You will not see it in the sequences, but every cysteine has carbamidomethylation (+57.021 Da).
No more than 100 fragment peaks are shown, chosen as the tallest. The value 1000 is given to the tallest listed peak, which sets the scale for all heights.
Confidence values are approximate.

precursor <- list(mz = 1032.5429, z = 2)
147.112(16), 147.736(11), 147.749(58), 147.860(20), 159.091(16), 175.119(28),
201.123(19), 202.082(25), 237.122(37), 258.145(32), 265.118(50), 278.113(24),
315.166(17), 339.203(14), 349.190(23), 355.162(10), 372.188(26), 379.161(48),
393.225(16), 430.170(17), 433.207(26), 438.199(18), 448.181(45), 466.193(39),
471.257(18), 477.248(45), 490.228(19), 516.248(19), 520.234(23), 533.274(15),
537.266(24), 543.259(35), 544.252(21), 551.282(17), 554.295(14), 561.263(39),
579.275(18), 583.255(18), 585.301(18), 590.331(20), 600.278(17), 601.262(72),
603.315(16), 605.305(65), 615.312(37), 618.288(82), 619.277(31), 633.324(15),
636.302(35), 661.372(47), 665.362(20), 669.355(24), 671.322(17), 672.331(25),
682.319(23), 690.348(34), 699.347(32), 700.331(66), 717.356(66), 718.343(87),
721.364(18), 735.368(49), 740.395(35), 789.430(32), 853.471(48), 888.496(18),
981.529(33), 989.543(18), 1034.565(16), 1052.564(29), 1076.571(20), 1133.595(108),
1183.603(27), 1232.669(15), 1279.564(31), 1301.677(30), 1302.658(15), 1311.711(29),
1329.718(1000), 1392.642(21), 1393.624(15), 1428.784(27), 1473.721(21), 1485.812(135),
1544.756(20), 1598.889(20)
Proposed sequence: TYNSLGVPVGSTVQAIQAMK
ID confidence: 99%
PTMs: none
Chemical formula: C90H150N24O29S
Error: -0.4 ppm
Backbone bonds with an ion: 17 of 19
Termini: one end was not made by the enzyme
Residues the ladder does not order: T1-Y2, A18-M19
Annotation:
m/z 147.112: y1
m/z 201.123: internal SL
m/z 202.082: internal NS
m/z 237.122: a2
m/z 258.145: internal SLG
m/z 265.118: b2
m/z 278.113: internal YN
m/z 315.166: internal NSL
m/z 349.190: y3
m/z 372.188: internal NSLG
m/z 379.161: b3
m/z 438.199: a4
m/z 448.181: b4-H2O
m/z 466.193: b4
m/z 477.248: y4
m/z 551.282: a5
m/z 561.263: b5-H2O
m/z 579.275: b5
m/z 590.331: y5
m/z 618.288: b6-H2O
m/z 619.277: b6-NH3
m/z 636.302: b6
m/z 661.372: y6
m/z 665.362: y13++
m/z 717.356: b7-H2O
m/z 718.343: b7-NH3
m/z 735.368: b7
m/z 789.430: y7
m/z 888.496: y8
m/z 989.543: y9
m/z 1076.571: y10
m/z 1133.595: y11
m/z 1232.669: y12
m/z 1311.711: y13-H2O
m/z 1329.718: y13
m/z 1428.784: y14
m/z 1485.812: y15
m/z 1598.889: y16

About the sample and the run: Proteins were subjected to digestion with trypsin. Fragmentation was carried out by HCD, with Q Exactive as the instrument.